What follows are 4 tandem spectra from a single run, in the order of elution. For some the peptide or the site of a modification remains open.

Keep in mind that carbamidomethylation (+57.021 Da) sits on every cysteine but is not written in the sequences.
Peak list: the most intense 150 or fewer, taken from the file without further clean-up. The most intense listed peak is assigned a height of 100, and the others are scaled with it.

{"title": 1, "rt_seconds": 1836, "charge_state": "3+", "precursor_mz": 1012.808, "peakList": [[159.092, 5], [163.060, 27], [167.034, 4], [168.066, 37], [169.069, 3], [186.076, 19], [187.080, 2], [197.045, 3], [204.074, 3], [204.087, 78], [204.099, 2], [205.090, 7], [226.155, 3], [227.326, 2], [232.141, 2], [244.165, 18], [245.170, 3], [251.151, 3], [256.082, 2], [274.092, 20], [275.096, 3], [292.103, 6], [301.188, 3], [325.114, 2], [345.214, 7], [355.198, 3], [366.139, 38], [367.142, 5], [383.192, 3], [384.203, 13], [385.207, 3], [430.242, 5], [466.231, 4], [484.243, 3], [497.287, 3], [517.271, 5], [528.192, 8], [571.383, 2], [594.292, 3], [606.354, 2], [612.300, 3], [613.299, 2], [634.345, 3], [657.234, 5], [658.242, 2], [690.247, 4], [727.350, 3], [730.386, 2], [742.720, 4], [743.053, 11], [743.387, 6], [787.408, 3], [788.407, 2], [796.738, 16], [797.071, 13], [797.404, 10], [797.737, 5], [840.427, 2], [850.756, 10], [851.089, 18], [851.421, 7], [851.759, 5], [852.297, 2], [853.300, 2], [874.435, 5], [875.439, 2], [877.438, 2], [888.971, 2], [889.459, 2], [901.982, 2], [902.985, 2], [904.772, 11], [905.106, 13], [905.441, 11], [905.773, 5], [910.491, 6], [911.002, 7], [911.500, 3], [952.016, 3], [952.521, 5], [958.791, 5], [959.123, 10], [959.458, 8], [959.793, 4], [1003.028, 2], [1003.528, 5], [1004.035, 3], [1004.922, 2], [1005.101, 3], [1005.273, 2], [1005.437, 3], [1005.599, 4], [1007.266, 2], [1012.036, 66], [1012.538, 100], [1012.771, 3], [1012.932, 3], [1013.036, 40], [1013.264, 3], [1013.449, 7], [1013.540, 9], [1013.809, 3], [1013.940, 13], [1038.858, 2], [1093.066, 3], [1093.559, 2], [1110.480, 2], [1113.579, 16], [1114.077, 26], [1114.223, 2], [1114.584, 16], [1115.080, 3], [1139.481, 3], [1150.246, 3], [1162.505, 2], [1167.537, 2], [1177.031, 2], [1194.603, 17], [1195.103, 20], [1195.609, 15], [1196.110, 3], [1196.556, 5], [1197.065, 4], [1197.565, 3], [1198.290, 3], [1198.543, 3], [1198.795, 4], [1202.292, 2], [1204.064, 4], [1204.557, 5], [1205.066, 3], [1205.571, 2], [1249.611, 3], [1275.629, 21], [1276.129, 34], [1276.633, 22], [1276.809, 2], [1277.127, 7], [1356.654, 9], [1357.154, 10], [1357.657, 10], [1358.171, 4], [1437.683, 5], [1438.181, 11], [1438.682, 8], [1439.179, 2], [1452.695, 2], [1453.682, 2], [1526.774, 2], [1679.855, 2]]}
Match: VFHIHNESWVLLTPK carrying about 1216 Da of N-glycan of unsettled composition, very likely
Interpreted peaks:
244.165	y2
345.214	y3
571.383	y5
384.203	b3
497.287	b4
634.345	b5
877.438	b7
1249.611	b10
226.155	y2-18
606.354	a5
168.066	oxonium HexNAc-2H2O
186.076	oxonium HexNAc-H2O
204.087	oxonium HexNAc
366.139	oxonium HexHexNAc
528.192	oxonium Hex2HexNAc
742.720	Y2^3+
796.738	Y3^3+
850.756	Y4^3+
904.772	Y5^3+
910.491	Y0^2+
1113.579	Y2^2+
1194.603	Y3^2+
1275.629	Y4^2+
1356.654	Y5^2+
251.151	internal HI
159.092	imm. W
169.069	oxonium HexNAc-2H2O isotope
187.080	oxonium HexNAc-H2O isotope
205.090	oxonium HexNAc isotope
245.170	y2 isotope
367.142	oxonium HexHexNAc isotope
385.207	b3 isotope
797.071	Y3^3+ isotope
797.404	Y3^3+ 2nd isotope
797.737	Y3^3+ 3rd isotope
851.089	Y4^3+ isotope
851.421	Y4^3+ 2nd isotope
851.759	Y4^3+ 3rd isotope
905.106	Y5^3+ isotope
905.441	Y5^3+ 2nd isotope
905.773	Y5^3+ 3rd isotope
1114.077	Y2^2+ isotope
1114.584	Y2^2+ 2nd isotope
1115.080	Y2^2+ 3rd isotope
1195.103	Y3^2+ isotope
1195.609	Y3^2+ 2nd isotope
1196.110	Y3^2+ 3rd isotope
1276.129	Y4^2+ isotope
1276.633	Y4^2+ 2nd isotope
1277.127	Y4^2+ 3rd isotope
1357.154	Y5^2+ isotope
1357.657	Y5^2+ 2nd isotope

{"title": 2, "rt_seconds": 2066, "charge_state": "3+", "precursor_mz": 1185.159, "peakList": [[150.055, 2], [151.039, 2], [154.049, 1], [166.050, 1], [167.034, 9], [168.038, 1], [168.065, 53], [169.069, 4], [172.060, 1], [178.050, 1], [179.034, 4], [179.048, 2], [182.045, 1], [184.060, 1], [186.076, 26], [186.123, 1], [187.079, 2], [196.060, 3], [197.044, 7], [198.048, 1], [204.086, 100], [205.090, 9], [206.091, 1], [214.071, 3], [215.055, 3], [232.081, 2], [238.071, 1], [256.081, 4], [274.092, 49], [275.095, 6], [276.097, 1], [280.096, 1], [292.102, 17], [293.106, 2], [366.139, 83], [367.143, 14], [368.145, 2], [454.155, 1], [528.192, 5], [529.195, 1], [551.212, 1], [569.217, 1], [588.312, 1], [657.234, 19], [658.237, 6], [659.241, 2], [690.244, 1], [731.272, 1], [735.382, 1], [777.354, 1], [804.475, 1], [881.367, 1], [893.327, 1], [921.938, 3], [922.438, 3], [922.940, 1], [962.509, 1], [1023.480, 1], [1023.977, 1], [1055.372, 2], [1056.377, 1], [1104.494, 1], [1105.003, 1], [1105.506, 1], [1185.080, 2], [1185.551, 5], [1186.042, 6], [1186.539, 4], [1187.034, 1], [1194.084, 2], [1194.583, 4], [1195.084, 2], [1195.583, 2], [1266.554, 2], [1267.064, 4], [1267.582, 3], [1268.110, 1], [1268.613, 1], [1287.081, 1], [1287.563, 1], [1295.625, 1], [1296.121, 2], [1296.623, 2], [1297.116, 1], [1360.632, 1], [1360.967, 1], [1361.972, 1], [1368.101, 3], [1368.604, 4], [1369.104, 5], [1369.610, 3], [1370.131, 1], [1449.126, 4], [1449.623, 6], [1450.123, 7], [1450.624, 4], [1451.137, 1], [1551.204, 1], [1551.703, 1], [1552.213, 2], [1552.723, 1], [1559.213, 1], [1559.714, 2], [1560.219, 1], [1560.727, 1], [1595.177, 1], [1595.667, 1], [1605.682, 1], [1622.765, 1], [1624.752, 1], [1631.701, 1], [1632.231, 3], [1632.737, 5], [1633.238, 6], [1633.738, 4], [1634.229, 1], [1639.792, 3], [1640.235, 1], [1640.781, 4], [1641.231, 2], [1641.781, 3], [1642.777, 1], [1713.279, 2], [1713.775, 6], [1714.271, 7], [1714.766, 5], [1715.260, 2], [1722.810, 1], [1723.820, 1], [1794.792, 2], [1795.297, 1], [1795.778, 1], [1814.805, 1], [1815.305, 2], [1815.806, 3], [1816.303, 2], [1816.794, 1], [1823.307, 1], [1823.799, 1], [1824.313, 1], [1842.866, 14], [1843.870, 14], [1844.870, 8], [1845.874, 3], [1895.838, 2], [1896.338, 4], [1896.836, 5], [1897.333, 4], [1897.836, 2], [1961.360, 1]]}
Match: unassigned

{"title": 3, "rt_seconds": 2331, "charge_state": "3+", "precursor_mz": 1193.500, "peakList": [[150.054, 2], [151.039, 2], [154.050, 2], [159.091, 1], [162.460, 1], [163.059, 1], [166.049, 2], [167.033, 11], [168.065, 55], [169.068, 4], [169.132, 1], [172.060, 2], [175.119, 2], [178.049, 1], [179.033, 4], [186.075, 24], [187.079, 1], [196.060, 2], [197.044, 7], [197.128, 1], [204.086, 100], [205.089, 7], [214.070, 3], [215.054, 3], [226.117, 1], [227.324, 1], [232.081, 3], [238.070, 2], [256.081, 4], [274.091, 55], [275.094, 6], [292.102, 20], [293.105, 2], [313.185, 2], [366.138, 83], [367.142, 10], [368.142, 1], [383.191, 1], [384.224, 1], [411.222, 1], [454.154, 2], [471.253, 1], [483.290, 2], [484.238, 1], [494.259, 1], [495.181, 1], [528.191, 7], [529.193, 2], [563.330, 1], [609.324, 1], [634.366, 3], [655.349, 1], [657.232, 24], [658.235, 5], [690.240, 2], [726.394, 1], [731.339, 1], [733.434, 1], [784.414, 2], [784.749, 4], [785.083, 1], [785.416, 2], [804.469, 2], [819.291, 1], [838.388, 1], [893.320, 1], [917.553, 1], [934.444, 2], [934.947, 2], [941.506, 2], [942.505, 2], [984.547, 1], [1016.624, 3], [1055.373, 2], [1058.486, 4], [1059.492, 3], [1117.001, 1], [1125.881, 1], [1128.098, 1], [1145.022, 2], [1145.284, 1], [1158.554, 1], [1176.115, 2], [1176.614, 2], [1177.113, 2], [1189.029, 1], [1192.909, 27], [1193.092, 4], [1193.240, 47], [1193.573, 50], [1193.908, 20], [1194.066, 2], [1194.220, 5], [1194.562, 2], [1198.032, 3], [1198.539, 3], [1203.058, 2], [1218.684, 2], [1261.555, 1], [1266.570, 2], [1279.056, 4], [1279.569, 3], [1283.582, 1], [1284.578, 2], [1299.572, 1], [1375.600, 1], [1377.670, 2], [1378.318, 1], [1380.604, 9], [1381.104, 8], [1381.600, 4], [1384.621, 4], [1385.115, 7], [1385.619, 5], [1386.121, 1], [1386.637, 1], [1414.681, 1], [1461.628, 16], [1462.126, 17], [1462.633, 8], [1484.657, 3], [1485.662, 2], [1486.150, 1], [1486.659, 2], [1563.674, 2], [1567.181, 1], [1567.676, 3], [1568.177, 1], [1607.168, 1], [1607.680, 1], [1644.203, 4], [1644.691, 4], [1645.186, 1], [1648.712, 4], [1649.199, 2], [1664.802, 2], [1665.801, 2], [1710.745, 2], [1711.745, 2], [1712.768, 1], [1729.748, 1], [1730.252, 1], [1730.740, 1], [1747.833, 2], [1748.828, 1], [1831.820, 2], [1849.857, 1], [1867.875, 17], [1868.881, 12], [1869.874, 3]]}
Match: GCN(+1913.68)DSDVLAVAGFALR, very likely
PTMs: an N-glycan of composition HexNAc4Hex5NeuAc1 on N3
Molecular formula: C143H232N26O77S
Interpreted peaks:
175.119	y1
563.330	y5
634.366	y6
733.434	y7
804.469	y8
917.553	y9
1016.624	y10
1218.684	y12
168.065	oxonium HexNAc-2H2O
186.075	oxonium HexNAc-H2O
204.086	oxonium HexNAc
274.091	oxonium NeuAc-H2O
292.102	oxonium NeuAc
366.138	oxonium HexHexNAc
528.191	oxonium Hex2HexNAc
657.232	oxonium HexHexNAcNeuAc
934.444	Y1^2+
1117.001	Y3^2+
1198.032	Y4^2+
1279.056	Y5^2+
1664.802	Y0
1867.875	Y1
169.068	oxonium HexNAc-2H2O isotope
187.079	oxonium HexNAc-H2O isotope
205.089	oxonium HexNAc isotope
275.094	oxonium NeuAc-H2O isotope
293.105	oxonium NeuAc isotope
367.142	oxonium HexHexNAc isotope
368.142	oxonium HexHexNAc 2nd isotope
529.193	oxonium Hex2HexNAc isotope
658.235	oxonium HexHexNAcNeuAc isotope
934.947	Y1^2+ isotope
1198.539	Y4^2+ isotope
1279.569	Y5^2+ isotope
1665.801	Y0 isotope
1868.881	Y1 isotope
1869.874	Y1 2nd isotope

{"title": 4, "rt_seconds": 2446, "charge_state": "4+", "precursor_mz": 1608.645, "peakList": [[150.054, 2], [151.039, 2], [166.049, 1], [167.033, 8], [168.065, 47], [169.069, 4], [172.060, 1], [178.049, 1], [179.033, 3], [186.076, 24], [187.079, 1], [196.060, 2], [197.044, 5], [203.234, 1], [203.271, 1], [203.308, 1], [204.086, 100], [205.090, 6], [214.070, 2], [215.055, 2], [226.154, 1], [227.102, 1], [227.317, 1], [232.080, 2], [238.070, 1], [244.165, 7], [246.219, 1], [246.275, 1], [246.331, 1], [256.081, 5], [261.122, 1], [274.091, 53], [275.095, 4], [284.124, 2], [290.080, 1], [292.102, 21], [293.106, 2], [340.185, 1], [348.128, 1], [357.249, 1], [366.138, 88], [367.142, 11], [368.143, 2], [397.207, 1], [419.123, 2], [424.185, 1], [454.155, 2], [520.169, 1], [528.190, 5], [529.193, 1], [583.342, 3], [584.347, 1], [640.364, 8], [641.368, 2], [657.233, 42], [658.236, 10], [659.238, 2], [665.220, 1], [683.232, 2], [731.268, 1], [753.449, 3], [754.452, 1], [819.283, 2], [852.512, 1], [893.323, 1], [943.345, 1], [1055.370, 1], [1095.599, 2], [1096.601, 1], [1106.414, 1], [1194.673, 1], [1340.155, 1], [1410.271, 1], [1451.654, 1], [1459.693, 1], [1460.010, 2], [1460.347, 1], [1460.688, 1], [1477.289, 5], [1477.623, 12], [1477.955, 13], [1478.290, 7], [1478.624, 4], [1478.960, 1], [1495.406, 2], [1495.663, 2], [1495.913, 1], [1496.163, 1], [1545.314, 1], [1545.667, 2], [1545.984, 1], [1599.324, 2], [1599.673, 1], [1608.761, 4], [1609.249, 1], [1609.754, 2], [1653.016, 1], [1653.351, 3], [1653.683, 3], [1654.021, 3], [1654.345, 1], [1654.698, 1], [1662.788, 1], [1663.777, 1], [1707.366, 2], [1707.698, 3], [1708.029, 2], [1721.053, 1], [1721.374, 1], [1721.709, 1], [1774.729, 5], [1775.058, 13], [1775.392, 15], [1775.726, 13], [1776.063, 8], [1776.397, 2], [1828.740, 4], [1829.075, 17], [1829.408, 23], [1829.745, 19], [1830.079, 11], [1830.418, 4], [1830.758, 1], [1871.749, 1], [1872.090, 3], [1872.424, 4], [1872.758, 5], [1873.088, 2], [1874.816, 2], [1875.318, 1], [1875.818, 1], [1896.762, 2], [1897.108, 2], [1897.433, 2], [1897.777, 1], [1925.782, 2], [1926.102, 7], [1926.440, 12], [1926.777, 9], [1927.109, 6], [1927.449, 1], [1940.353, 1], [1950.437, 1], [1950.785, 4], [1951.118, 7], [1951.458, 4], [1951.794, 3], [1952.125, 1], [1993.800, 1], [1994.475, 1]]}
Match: YTCEEPYYYMENGGGGEYHCAGN(+2204.77)GSWVNEVLGPELPK, very likely
PTMs: an N-glycan of composition HexNAc4Hex5NeuAc2 on N23
Molecular formula: C270H396N52O123S3
Interpreted peaks:
244.165	y2
357.249	y3
583.342	y5
640.364	y6
753.449	y7
852.512	y8
1095.599	y10
683.232	b5
1106.414	b8
226.154	y2-18
168.065	oxonium HexNAc-2H2O
186.076	oxonium HexNAc-H2O
204.086	oxonium HexNAc
274.091	oxonium NeuAc-H2O
292.102	oxonium NeuAc
366.138	oxonium HexHexNAc
528.190	oxonium Hex2HexNAc
657.233	oxonium HexHexNAcNeuAc
1477.289	Y1^3+
1653.016	Y4^3+
227.102	internal EP
261.122	internal PY
284.124	internal GPE
290.080	internal CE
340.185	internal PEL
397.207	internal LGPE
419.123	internal CEE
424.185	internal PYY
520.169	internal TCEE
169.069	oxonium HexNAc-2H2O isotope
187.079	oxonium HexNAc-H2O isotope
205.090	oxonium HexNAc isotope
275.095	oxonium NeuAc-H2O isotope
293.106	oxonium NeuAc isotope
367.142	oxonium HexHexNAc isotope
368.143	oxonium HexHexNAc 2nd isotope
529.193	oxonium Hex2HexNAc isotope
584.347	y5 isotope
641.368	y6 isotope
658.236	oxonium HexHexNAcNeuAc isotope
659.238	oxonium HexHexNAcNeuAc 2nd isotope
754.452	y7 isotope
1096.601	y10 isotope
1477.623	Y1^3+ isotope
1477.955	Y1^3+ 2nd isotope
1478.290	Y1^3+ 3rd isotope
1653.351	Y4^3+ isotope
1653.683	Y4^3+ 2nd isotope
1654.021	Y4^3+ 3rd isotope

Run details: Conditions of this sample: material: plasma. The digest was prepared with trypsin. The method of fragmentation was HCD.